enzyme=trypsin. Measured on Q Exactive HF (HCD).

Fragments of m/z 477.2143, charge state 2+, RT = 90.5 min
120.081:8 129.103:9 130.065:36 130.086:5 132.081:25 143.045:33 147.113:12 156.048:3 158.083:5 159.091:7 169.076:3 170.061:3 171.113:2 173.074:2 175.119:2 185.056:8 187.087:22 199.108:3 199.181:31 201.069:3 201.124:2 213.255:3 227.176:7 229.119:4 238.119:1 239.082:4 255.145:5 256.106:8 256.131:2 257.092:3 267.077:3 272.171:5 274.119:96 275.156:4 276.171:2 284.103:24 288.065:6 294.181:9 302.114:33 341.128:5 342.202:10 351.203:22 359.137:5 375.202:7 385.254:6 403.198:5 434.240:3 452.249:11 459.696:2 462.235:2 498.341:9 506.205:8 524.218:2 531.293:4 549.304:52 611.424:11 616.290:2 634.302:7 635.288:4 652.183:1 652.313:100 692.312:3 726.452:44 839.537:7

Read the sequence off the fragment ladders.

Precursor record: m/z 477.2143 | charge 2+ | neutral mass 952.414 Da.

The y-ion series, read from the C-terminus, with a start of 19.018 (water plus a proton):
y1 147.113: +128.095 = K
y2 294.181: +147.068 = F
y3 351.203: +57.022 = G
y4 452.249: +101.046 = T
y5 549.304: +97.055 = P
y6 652.313: +103.009 = C
From the last y ion to the whole peptide (MH+): 301.11 = maybe D + W; order not shown

Result: (301.11 Da)CPTGFK, incomplete where a mass is shown.

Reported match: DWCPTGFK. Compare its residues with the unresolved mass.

301.11: DW, 301.106 by calculation
The whole peptide comes to 952.411 Da, against 952.414 measured.

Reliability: 0.99
Fragment annotation: imm(F) at 120.08, y1-H2O at 129.10, y1-NH3 at 130.09, y1 at 147.11, imm(W) at 159.09, PT-CO internal at 171.11, CP-CO internal at 173.07, PT internal at 199.11, CP internal at 201.07, PTG-H2O internal at 238.12, PTG internal at 256.13, a2 at 274.12, y5++ at 275.16, y2-H2O at 276.17, b2-H2O at 284.10, y2 at 294.18, b2 at 302.11, y3 at 351.20, CPTG internal at 359.14, PTGF internal at 403.20, y4-H2O at 434.24, y4 at 452.25, y5-H2O at 531.29, y5 at 549.30, y6-H2O at 634.30, y6-NH3 at 635.29, y6 at 652.31